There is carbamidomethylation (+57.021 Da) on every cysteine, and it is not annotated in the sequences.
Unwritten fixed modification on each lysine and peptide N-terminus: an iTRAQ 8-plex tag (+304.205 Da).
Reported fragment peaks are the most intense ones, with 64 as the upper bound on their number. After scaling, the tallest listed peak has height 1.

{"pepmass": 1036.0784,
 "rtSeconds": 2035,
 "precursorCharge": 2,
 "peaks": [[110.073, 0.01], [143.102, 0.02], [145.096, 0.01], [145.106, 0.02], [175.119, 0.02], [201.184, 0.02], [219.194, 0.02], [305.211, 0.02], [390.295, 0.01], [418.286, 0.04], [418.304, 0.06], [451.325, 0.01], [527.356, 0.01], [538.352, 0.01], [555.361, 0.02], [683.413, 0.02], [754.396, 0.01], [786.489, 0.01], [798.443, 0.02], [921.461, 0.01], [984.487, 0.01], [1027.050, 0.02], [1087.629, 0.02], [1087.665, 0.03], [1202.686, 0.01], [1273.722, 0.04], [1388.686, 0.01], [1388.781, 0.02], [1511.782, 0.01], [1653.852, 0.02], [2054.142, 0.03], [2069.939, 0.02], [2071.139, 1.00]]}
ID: IHQDADISTNLASLLR
Reliability: 99%
PTMs: only the fixed ones | Calculated mass: 2070.1376 Da | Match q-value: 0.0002 | Observed mass: 2070.142 Da | Stretches of unproven order: I7-T9, N10-L15
Matched peaks:
immonium H: 110.07
y1: 175.12
tag ion: 305.21
a1: 390.30
b1: 418.30
a2: 527.36
b2: 555.36
b3: 683.41
y7: 786.49
b4: 798.44
b6: 984.49
y10: 1087.63
y11: 1202.69
y12: 1273.72
y15: 1653.85
parent: 2071.14

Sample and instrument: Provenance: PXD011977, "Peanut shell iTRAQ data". The analysed material came from Arachis hypogaea. Sample details: run type: fraction series; material: shell; extract: high-pH reversed-phase peptide fraction; itraq channels: mixed treatment conditions. Proteolysis: trypsin. Mass spectrometer: TripleTOF 5600.